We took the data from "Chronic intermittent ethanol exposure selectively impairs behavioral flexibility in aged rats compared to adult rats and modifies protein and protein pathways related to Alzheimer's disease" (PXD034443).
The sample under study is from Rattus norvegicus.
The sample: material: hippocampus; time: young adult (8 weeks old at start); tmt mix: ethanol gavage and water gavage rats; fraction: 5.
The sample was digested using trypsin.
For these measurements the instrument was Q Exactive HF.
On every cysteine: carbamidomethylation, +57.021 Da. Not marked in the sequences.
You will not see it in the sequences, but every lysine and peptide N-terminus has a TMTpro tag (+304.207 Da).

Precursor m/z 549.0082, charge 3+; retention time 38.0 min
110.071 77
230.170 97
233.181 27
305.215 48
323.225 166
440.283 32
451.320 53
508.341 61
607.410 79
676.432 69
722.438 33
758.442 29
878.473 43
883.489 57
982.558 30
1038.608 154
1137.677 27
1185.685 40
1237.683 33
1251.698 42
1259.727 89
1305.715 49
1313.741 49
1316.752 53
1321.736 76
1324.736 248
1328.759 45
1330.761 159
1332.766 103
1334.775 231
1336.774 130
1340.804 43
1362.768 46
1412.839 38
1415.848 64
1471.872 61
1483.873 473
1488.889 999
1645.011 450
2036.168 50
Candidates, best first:
1) GKEDVGK | 90%
Modified residues: only the fixed ones | Molecular formula: C54[13C]21H128N12[15N]6O21 | Intensity explained: 19% | Bonds covered: 4 of 6 | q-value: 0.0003 | Protein match: Protein RER1 (Rer1, Q498C8) | Species: Rattus norvegicus | Measured neutral mass: 1644.003 Da
Ion assignments: whole tag (305.215), y1 (451.320), y2 (508.341), y3 (607.410), y4 (722.438), b4 (1038.608), b5 (1137.677), precursor (1645.011)